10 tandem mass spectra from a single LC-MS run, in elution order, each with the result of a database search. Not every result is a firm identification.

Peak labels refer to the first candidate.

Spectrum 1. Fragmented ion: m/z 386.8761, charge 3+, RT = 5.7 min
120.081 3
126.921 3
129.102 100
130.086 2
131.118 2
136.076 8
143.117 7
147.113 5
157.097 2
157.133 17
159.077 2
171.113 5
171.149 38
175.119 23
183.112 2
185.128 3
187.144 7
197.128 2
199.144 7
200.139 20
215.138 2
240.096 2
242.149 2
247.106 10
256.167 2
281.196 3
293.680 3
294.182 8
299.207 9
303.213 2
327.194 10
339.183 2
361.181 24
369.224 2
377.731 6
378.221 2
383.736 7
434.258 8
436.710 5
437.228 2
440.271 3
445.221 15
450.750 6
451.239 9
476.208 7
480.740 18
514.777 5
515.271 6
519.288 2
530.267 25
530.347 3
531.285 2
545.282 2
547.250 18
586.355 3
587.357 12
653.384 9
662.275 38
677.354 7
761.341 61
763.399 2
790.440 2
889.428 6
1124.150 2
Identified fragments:
m/z 175.119: y1
m/z 361.181: y3
m/z 476.208: y4
m/z 547.250: y5
m/z 662.275: y6
m/z 761.341: y7
m/z 889.428: y8
m/z 445.221: y8 2+
m/z 480.740: y9 2+
m/z 530.267: y10 2+
m/z 199.144: b2
m/z 436.710: y8-NH3 2+
m/z 171.149: a2
m/z 143.117: int. VA-CO
m/z 171.113: int. VA
m/z 200.139: int. AK
m/z 299.207: int. VAK
Candidates, best first:
  VVAKVDADGER	99%
Chemical formula: C48H83N15O18 | Backbone bonds with an ion: 9 of 10 | Precursor neutral mass: 1157.606 Da

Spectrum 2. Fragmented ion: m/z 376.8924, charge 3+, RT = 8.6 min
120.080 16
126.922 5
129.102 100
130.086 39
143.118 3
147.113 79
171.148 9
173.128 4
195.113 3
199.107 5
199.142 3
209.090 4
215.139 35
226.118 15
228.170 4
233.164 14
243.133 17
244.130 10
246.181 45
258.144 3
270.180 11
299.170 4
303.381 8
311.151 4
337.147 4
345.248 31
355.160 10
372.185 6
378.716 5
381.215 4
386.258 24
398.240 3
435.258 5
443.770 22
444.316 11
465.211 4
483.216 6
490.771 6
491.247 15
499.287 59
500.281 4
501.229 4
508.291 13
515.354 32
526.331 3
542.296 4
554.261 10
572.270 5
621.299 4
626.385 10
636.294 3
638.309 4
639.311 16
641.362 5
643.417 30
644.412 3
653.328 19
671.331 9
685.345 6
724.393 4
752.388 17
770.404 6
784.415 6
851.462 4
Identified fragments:
m/z 147.113: y1
m/z 246.181: y2
m/z 345.248: y3
m/z 173.128: y3 2+
m/z 444.316: y4
m/z 515.354: y5
m/z 643.417: y6
m/z 386.258: y7 2+
m/z 443.770: y8 2+
m/z 508.291: y9 2+
m/z 243.133: b2
m/z 685.345: b6
m/z 784.415: b7
m/z 129.102: y1-H2O
m/z 130.086: y1-NH3
m/z 228.170: y2-H2O
m/z 626.385: y6-NH3
m/z 435.258: y8-NH3 2+
m/z 499.287: y9-H2O 2+
m/z 215.139: a2
m/z 171.148: int. VV-CO
m/z 199.142: int. VV
m/z 244.130: int. N(+0.98)K
m/z 270.180: int. AVV
m/z 299.170: int. QAV
m/z 372.185: int. N(+0.98)KQ
m/z 398.240: int. QAVV
m/z 501.229: int. EN(+0.98)KQ
Candidates, best first:
  IEN(+0.98)KQAVVVK	99%
Chemical formula: C50H89N13O16 | Backbone bonds with an ion: 9 of 9 | Precursor neutral mass: 1127.655 Da

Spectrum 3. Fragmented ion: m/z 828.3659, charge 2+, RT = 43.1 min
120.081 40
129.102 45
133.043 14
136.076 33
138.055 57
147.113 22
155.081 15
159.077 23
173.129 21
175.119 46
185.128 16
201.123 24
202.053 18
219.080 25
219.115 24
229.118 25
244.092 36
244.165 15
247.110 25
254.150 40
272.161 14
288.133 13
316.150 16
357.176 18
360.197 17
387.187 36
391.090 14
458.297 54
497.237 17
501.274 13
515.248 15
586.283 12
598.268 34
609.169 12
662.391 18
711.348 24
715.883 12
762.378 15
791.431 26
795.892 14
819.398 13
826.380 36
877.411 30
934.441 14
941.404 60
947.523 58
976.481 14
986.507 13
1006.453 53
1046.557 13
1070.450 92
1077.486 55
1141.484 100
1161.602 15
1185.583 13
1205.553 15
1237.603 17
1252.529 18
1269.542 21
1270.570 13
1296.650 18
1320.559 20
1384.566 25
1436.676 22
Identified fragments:
m/z 175.119: y1
m/z 598.268: y4
m/z 711.348: y5
m/z 826.380: y6
m/z 941.404: y7
m/z 1070.450: y8
m/z 1141.484: y9
m/z 1269.542: y10
m/z 1384.566: y11
m/z 159.077: b2
m/z 272.161: b3
m/z 387.187: b4
m/z 515.248: b5
m/z 586.283: b6
m/z 762.378: y6-CH4SO
m/z 877.411: y7-CH4SO
m/z 1006.453: y8-CH4SO
m/z 1077.486: y9-CH4SO
m/z 1205.553: y10-CH4SO
m/z 1252.529: y10-NH3
m/z 254.150: b3-H2O
m/z 497.237: b5-H2O
m/z 244.165: a3
m/z 316.150: int. SLD
m/z 357.176: int. LDQ
Candidates, best first:
  ASLDQAEDDIM(+15.99)M(+31.99)LR	90%
Chemical formula: C65H110N18O28S2 | Backbone bonds with an ion: 10 of 13 | Precursor neutral mass: 1654.717 Da

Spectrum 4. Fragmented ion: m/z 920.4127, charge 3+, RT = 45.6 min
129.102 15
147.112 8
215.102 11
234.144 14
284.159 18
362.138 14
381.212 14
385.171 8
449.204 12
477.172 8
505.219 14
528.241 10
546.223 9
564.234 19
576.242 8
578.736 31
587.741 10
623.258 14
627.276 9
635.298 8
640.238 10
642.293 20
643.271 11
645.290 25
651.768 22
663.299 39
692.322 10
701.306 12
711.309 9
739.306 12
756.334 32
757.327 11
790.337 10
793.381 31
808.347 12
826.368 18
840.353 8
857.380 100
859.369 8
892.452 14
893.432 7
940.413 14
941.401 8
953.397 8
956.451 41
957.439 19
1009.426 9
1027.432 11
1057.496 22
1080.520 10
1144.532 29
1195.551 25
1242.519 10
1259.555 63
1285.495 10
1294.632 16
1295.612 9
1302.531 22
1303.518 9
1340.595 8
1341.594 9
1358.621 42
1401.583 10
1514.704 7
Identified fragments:
m/z 147.112: y1
m/z 234.144: y2
m/z 381.212: y3
m/z 528.241: y4
m/z 642.293: y5
m/z 756.334: y6
m/z 857.380: y7
m/z 956.451: y8
m/z 1057.496: y9
m/z 1144.532: y10
m/z 1259.555: y11
m/z 1358.621: y12
m/z 1514.704: y14
m/z 793.381: y15 2+
m/z 1302.531: b12
m/z 129.102: y1-H2O
m/z 739.306: y6-NH3
m/z 840.353: y7-NH3
m/z 892.452: y8-CH4SO
m/z 1195.551: y11-CH4SO
m/z 1242.519: y11-NH3
m/z 1294.632: y12-CH4SO
m/z 1341.594: y12-NH3
m/z 284.159: b3-H2O
m/z 1285.495: b12-NH3
m/z 215.102: int. DV
m/z 477.172: int. TNNM(+15.99)
Candidates, best first:
  TTVMDVYNSM(+31.99)AGVVDSTVTNNM(+15.99)FSK	50%
  TTVM(+31.99)DVYNSMAGVVDSTVTNNM(+15.99)FSK	35%
Precursor neutral mass: 2758.216 Da

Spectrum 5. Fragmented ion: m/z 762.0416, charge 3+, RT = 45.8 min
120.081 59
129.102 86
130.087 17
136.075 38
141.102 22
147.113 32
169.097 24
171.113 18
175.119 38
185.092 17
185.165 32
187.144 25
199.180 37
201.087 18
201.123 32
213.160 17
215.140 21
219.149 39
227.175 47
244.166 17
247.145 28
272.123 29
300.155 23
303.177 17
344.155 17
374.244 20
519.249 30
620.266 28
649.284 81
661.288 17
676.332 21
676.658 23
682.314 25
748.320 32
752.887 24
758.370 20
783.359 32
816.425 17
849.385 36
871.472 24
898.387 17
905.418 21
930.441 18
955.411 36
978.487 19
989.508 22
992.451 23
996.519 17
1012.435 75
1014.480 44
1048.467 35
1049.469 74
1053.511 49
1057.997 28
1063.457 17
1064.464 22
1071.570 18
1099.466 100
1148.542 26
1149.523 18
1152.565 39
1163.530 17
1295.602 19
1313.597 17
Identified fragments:
m/z 175.119: y1
m/z 519.249: y5
m/z 682.314: y6
m/z 783.359: y7
m/z 898.387: y8
m/z 955.411: y9
m/z 1012.435: y10
m/z 1099.466: y11
m/z 1313.597: y13
m/z 758.370: b7
m/z 1071.570: b10
m/z 344.155: y3-NH3
m/z 300.155: int. ADL
m/z 136.075: Y immonium
Candidates, best first:
  IKNSEADLVTLSGGDTYSAGER as its M+1 isotope	99%
Chemical formula: C95H155N27O38 | Backbone bonds with an ion: 11 of 21 | Precursor neutral mass: 2283.103 Da (M+1 peak)

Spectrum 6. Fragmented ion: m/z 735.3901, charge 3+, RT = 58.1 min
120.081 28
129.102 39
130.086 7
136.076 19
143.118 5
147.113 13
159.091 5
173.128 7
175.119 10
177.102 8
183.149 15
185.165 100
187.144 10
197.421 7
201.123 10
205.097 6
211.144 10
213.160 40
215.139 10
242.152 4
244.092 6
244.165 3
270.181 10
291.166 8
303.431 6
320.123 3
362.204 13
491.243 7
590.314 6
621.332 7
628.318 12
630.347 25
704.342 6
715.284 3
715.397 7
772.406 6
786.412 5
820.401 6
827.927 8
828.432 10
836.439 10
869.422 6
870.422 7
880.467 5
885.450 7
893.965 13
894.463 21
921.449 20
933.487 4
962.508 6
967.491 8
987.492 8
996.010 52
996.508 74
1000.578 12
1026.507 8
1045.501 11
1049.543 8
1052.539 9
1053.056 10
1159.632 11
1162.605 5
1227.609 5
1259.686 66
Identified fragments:
m/z 147.113: y1
m/z 291.166: y3
m/z 362.204: y4
m/z 491.243: y5
m/z 590.314: y6
m/z 820.401: y8
m/z 921.449: y9
m/z 1049.543: y10
m/z 1259.686: y12
m/z 630.347: y12 2+
m/z 715.397: y14 2+
m/z 772.406: y15 2+
m/z 836.439: y16 2+
m/z 893.965: y17 2+
m/z 967.491: y18 2+
m/z 996.010: y19 2+
m/z 1052.539: y20 2+
m/z 213.160: b2
m/z 270.181: b3
m/z 129.102: y1-H2O
m/z 130.086: y1-NH3
m/z 621.332: y12-H2O 2+
m/z 827.927: y16-NH3 2+
m/z 885.450: y17-NH3 2+
m/z 987.492: y19-NH3 2+
m/z 185.165: a2
m/z 177.102: int. GF-CO
m/z 183.149: int. IP-CO
m/z 205.097: int. GF
m/z 211.144: int. IP
m/z 244.092: int. DQ
m/z 320.123: int. GFD
m/z 120.081: F immonium
m/z 828.432: y16-NH3 2+ M+1
m/z 894.463: y17 2+ M+1
m/z 996.508: y19 2+ M+1
Candidates, best first:
  VLGFDQNGIPLKTTEVEAGSK as its M+1 isotope	98%
Chemical formula: C97H159N25O33 | Backbone bonds with an ion: 16 of 20 | Precursor neutral mass: 2203.148 Da (M+1 peak)

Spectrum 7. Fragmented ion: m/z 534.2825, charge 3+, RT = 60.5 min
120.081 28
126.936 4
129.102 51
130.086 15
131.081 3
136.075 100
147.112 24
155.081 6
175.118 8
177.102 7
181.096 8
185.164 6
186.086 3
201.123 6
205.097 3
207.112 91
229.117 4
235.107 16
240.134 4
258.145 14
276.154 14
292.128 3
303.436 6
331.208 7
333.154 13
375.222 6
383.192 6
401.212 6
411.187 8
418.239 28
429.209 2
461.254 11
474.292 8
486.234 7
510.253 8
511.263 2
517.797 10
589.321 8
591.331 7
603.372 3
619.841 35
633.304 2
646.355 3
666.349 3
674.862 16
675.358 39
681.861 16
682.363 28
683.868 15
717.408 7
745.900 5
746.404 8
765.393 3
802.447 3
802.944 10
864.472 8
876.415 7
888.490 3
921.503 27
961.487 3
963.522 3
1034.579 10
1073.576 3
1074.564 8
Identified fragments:
m/z 147.112: y1
m/z 276.154: y2
m/z 375.222: y3
m/z 474.292: y4
m/z 589.321: y5
m/z 717.408: y6
m/z 864.472: y7
m/z 921.503: y8
m/z 461.254: y8 2+
m/z 1034.579: y9
m/z 517.797: y9 2+
m/z 591.331: y10 2+
m/z 619.841: y11 2+
m/z 683.868: y12 2+
m/z 765.393: y13 2+
m/z 235.107: b2
m/z 129.102: y1-H2O
m/z 130.086: y1-NH3
m/z 258.145: y2-H2O
m/z 674.862: y12-H2O 2+
m/z 675.358: y12-NH3 2+
m/z 207.112: a2
m/z 177.102: int. GF-CO
m/z 186.086: int. QG
m/z 201.123: int. VE-CO
m/z 205.097: int. GF
m/z 229.117: int. VE
m/z 292.128: int. YQ
m/z 333.154: int. QGF
m/z 120.081: F immonium
m/z 136.075: Y immonium
Candidates, best first:
  AYQGFLGFKDVVEK	75%
Precursor neutral mass: 1599.826 Da

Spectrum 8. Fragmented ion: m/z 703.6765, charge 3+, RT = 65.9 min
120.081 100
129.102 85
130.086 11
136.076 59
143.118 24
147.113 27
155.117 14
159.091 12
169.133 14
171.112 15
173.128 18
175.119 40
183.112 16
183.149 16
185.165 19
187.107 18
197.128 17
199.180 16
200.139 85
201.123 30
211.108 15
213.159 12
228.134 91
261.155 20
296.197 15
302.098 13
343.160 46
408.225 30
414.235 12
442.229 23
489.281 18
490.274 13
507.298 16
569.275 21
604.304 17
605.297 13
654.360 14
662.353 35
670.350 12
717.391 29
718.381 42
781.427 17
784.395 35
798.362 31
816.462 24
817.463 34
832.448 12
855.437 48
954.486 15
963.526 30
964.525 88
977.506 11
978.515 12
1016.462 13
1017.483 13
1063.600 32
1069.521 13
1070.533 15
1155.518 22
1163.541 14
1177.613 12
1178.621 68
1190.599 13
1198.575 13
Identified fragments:
m/z 147.113: y1
m/z 261.155: y2
m/z 408.225: y3
m/z 507.298: y4
m/z 670.350: y5
m/z 784.395: y6
m/z 855.437: y7
m/z 1069.521: y9
m/z 1198.575: y10
m/z 414.235: b4
m/z 798.362: b8
m/z 1155.518: b11
m/z 129.102: y1-H2O
m/z 130.086: y1-NH3
m/z 489.281: y4-H2O
m/z 490.274: y4-NH3
m/z 1017.483: y18-H2O 2+
m/z 120.081: F immonium
m/z 136.076: Y immonium
m/z 1070.533: y9 M+1
Candidates, best first:
  GDKLGPDDIEDVANYVFNK	99%
Chemical formula: C93H141N23O33 | Backbone bonds with an ion: 12 of 18 | Precursor neutral mass: 2108.008 Da

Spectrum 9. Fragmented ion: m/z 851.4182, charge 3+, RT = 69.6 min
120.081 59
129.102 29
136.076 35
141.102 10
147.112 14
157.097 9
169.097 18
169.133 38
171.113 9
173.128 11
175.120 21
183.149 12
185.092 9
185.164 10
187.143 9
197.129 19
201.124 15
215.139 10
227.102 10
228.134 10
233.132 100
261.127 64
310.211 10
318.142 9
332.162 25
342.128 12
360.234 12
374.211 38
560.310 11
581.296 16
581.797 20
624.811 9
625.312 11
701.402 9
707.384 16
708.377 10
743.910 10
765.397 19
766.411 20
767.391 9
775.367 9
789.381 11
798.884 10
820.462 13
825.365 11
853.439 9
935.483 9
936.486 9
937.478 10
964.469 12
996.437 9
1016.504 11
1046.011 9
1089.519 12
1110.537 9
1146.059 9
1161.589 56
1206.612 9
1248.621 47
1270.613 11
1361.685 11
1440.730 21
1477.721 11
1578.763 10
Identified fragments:
m/z 175.120: y1
m/z 360.234: y3
m/z 560.310: y5
m/z 707.384: y6
m/z 820.462: y7
m/z 935.483: y8
m/z 1161.589: y10
m/z 581.296: y10 2+
m/z 1248.621: y11
m/z 624.811: y11 2+
m/z 1361.685: y12
m/z 789.381: y14 2+
m/z 261.127: b2
m/z 374.211: b3
m/z 197.129: b2-CH4SO
m/z 310.211: b3-CH4SO
m/z 233.132: a2
m/z 157.097: int. SP-CO
m/z 173.128: int. LS-CO
m/z 185.092: int. SP
m/z 201.124: int. LS
m/z 227.102: int. PE
m/z 342.128: int. PED
m/z 120.081: F immonium
m/z 136.076: Y immonium
m/z 581.797: y10 2+ M+1
m/z 625.312: y11 2+ M+1
m/z 936.486: y8 M+1
Candidates, best first:
  M(+15.99)ILSYFTTTDISPEDIFAEGKR as its M+2 isotope	99%
Chemical formula: C114H176N26O38S | Backbone bonds with an ion: 12 of 21 | Precursor neutral mass: 2551.233 Da (M+2 peak)

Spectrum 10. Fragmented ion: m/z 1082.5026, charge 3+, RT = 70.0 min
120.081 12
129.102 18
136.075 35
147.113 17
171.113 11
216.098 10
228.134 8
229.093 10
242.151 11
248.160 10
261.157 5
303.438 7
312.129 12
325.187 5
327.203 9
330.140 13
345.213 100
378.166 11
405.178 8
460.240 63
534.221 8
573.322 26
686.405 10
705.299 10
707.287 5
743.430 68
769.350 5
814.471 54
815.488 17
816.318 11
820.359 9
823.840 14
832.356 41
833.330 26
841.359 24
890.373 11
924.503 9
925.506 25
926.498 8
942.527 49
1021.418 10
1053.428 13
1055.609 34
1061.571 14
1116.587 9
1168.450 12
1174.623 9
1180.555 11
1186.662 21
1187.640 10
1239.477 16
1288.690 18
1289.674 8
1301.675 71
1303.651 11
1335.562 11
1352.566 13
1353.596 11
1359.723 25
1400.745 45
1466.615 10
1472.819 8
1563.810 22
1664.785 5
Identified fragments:
m/z 147.113: y1
m/z 248.160: y2
m/z 345.213: y3
m/z 460.240: y4
m/z 573.322: y5
m/z 686.405: y6
m/z 743.430: y7
m/z 814.471: y8
m/z 942.527: y9
m/z 1055.609: y10
m/z 1186.662: y11
m/z 1301.675: y12
m/z 1400.745: y13
m/z 1563.810: y14
m/z 171.113: b2
m/z 405.178: b4
m/z 534.221: b5
m/z 705.299: b7
m/z 833.330: b8
m/z 890.373: b9
m/z 1053.428: b10
m/z 1168.450: b11
m/z 1239.477: b12
m/z 1352.566: b13
m/z 1466.615: b14
m/z 129.102: y1-H2O
m/z 327.203: y3-H2O
m/z 924.503: y9-H2O
m/z 925.506: y9-NH3
m/z 769.350: b8-CH4SO
m/z 816.318: b8-NH3
m/z 1335.562: b13-NH3
m/z 216.098: int. NT
m/z 228.134: int. LN
m/z 229.093: int. NN
m/z 242.151: int. IQ
m/z 312.129: int. NNT-H2O
m/z 330.140: int. NNT
m/z 378.166: int. YVD
m/z 136.075: Y immonium
Candidates, best first:
  VASM(+15.99)EGNQGYDALNNTYVDMIQAGIIDPTK as its M+1 isotope	40%
  VASM(+15.99)EGNQGYDALNN(+0.98)TYVDMIQAGIIDPTK	35%
  VASM(+15.99)EGNQGYDALN(+0.98)NTYVDMIQAGIIDPTK	10%
Precursor neutral mass: 3244.486 Da (M+1 peak)

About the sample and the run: Digestion protease: trypsin. Note that fragmentation was by HCD.